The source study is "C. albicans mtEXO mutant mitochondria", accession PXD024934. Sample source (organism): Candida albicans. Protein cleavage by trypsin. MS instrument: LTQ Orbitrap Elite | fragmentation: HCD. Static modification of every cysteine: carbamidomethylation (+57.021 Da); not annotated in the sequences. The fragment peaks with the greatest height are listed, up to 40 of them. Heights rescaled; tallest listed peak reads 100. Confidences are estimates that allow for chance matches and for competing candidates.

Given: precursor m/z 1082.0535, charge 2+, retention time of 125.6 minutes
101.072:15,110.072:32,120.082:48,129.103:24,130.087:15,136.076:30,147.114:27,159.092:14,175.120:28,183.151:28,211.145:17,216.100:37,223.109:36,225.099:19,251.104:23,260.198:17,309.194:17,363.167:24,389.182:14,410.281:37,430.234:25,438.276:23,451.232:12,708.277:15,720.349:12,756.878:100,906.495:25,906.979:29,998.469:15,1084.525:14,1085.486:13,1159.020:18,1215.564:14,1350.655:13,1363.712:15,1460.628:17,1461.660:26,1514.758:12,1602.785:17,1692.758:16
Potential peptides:
* SYTPISTDDQLGHFDLLIK (90%)
Modifications: none
Chemical formula: C98H151N23O32
Precursor mass error: +1.3 ppm
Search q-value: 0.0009
Protein's organism: Candida albicans
Measured neutral mass: 2162.092 Da
Residues whose order the peaks leave open: S1-Y2, T3-L17
What each peak is:
101.072 immonium Q
110.072 immonium H
120.082 immonium F
129.103 y1-H2O
130.087 y1-NH3
136.076 immonium Y
147.114 y1
223.109 a2
251.104 b2
260.198 y2